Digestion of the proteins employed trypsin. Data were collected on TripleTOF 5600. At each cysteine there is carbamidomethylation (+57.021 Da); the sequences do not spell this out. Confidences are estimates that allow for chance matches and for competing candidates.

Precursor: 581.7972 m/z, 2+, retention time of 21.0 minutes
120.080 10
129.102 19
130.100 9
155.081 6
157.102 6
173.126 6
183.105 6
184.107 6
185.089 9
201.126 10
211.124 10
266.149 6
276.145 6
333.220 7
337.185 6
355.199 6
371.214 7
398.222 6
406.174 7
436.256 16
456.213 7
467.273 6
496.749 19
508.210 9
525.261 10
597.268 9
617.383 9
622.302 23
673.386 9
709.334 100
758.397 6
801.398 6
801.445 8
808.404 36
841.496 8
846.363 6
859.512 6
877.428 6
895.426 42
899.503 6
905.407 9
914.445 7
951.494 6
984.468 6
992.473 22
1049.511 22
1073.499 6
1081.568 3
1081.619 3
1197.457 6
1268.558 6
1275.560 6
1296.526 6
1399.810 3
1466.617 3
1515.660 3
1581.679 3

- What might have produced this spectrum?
  #1 LGPSVSTSMQR - secure

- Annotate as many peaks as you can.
  y_5 = 622.302 | y_6 = 709.334 | y_7 = 808.404 | y_9++ = 496.749 | y_10 = 1049.511 | y_10++ = 525.261 | b_4 = 355.199 | y_8-H2O = 877.428 | b_4-H2O = 337.185 | b_5-H2O = 436.256 | internal GP = 155.081

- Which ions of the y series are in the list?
  y5, y6, y7, y9 and y10.

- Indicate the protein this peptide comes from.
  Emerin (Emery-Dreifuss muscular dystrophy) (A0A8C2G1I7), residues 133 to 143; it is shared, with other genes numbering 3.

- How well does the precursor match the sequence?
  From the calculated m/z, 581.7979, an error of -1.2 ppm follows.

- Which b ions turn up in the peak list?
  b4.